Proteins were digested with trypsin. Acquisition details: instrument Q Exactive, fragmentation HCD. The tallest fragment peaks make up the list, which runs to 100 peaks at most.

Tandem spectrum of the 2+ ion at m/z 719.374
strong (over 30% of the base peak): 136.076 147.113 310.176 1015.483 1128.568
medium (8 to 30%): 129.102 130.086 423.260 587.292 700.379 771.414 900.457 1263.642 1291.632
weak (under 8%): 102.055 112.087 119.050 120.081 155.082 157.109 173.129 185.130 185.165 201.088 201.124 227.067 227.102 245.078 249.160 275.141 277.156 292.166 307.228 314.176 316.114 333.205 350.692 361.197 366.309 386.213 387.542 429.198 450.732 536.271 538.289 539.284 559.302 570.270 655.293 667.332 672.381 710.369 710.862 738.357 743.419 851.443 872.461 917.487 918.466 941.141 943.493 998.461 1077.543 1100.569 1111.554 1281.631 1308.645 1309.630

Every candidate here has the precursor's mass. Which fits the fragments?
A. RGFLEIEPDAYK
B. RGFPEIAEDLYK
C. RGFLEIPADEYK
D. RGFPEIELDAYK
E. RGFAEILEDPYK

B = RGFPEIAEDLYK.

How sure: very high
Annotated peaks: b9 = 1015.483 | imm Y = 136.076 | b10 = 1128.568 | y1 = 147.113 | y2 = 310.176 | y1-H2O = 129.102 | y1-NH3 = 130.086 | b11 = 1291.632 | a11 = 1263.642 | b6 = 700.379 | b5 = 587.292 | y3 = 423.260 | b7 = 771.414 | b8 = 900.457 | int(AED) = 316.114 | prec-NH3 2+ = 710.862 | b9-NH3 = 998.461 | b3 = 361.197 | int(LY-CO) = 249.160 | y4 = 538.289 | int(ED) = 245.078 | y2-H2O = 292.166 | a8 = 872.461 | y5 = 667.332 | y6 = 738.357 | b7 2+ = 386.213 | a7 = 743.419 | int(AE) = 201.088 | imm E = 102.055 | a10 = 1100.569 | y9 = 1077.543 | a3 = 333.205 | b5-NH3 = 570.270 | b8 2+ = 450.732 | int(IAED) = 429.198 | y7 = 851.443 | int(ED-H2O) = 227.067 | y11 = 1281.631 | a6 = 672.381 | b6 2+ = 350.692 | imm R-NH3 = 112.087 | b10-NH3 = 1111.554 | prec-H2O 2+ = 710.369 | a5 = 559.302 | int(PE) = 227.102 | imm F = 120.081 | int(LY) = 277.156 | int(IA) = 185.130 | int(PEIAED) = 655.293